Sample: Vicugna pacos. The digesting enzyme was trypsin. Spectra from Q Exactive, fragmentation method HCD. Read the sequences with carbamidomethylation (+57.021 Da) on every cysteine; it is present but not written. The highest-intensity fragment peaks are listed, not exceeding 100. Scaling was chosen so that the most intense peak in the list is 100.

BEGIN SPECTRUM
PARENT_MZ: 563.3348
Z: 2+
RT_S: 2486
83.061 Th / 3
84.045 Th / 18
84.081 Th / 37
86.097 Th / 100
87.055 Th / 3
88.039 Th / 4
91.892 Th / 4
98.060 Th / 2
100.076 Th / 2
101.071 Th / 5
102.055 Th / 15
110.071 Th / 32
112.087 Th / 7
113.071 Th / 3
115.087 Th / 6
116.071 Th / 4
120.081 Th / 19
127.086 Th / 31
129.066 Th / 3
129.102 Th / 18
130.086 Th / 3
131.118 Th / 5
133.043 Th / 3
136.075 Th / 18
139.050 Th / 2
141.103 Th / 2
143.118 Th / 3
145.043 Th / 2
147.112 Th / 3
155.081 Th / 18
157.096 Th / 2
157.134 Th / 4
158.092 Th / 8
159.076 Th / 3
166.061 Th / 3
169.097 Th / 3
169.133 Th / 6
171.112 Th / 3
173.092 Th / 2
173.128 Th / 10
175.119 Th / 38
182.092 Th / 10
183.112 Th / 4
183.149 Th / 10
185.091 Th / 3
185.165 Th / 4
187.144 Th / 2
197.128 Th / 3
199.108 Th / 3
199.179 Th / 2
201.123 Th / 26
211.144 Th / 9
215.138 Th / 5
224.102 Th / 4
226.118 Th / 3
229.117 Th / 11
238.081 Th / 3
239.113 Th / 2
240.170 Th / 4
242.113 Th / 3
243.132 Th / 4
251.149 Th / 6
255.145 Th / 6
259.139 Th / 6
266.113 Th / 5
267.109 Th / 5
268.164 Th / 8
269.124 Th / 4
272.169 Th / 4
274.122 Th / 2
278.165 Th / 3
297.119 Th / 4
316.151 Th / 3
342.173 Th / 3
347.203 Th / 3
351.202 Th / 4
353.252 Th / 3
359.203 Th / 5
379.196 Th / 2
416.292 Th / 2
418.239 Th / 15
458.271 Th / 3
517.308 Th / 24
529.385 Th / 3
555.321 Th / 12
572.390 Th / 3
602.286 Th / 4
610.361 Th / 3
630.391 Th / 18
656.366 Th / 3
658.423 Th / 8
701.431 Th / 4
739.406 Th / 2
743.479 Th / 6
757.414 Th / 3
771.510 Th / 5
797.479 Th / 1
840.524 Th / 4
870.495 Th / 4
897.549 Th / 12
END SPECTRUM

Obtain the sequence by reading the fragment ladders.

The 2+ precursor ion, m/z 563.3348, has neutral mass 1124.655 Da.

From a start of water plus a proton (19.018), the y ions read from the C-terminal end:
y1 175.119: +156.101 = R
y3 347.203: +172.084 = possibly A + T
y4 418.239: +71.036 = A
y5 517.308: +99.069 = V
y6 630.391: +113.083 = L/I
y7 743.479: +113.088 = L/I
y8 840.524: +97.045 = P
y9 897.549: +57.025 = G
Difference between MH+ and the last y ion: 228.11 = possibly D + L/I, or E + V

These steps get as far as [228.11]GPLLVA[172.084]R, leaving the gaps open. L stands for leucine or isoleucine, which have the same mass.

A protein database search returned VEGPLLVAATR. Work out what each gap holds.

228.11 = VE (calculated 228.111)
172.084 = AT (calculated 172.085)
Calculated mass 1124.655 Da; observed 1124.655 Da.

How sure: confident
Marked peaks: 175.12 [y1], 347.20 [y3], 418.24 [y4], 517.31 [y5], 630.39 [y6], 743.48 [y7], 840.52 [y8], 897.55 [y9], 229.12 [b2], 158.09 [y1-NH3], 259.14 [y2-NH3], 201.12 [a2], 268.16 [GPL internal], 84.05 [imm. E-H2O], 86.10 [imm. L/I], 102.06 [imm. E], 112.09 [imm. R-NH3]